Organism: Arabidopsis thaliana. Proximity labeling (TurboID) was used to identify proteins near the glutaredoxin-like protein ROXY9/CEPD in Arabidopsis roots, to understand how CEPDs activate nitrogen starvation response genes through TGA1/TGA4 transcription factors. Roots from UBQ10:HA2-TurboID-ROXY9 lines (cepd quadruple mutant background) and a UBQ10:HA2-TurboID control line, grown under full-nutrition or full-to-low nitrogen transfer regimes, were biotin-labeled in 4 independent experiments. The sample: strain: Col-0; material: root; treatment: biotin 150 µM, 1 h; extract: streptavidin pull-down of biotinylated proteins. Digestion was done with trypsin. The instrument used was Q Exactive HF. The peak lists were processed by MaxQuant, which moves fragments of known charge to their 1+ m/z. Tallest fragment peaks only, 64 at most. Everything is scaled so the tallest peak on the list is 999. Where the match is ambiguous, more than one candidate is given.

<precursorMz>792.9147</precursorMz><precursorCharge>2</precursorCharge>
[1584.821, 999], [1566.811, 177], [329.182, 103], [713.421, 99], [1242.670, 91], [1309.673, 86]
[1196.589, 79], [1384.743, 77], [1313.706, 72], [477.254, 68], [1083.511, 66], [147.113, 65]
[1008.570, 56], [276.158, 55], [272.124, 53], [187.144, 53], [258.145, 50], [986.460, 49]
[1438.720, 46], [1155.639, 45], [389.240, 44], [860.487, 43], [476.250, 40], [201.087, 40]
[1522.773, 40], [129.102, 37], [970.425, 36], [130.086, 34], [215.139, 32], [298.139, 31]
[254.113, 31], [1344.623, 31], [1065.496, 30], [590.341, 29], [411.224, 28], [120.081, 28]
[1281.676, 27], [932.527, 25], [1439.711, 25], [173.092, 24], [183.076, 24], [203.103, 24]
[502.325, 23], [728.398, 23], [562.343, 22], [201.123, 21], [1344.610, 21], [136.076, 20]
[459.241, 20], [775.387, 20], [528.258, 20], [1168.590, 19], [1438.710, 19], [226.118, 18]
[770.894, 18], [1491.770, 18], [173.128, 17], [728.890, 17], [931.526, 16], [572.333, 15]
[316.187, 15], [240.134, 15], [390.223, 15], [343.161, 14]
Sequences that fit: unidentified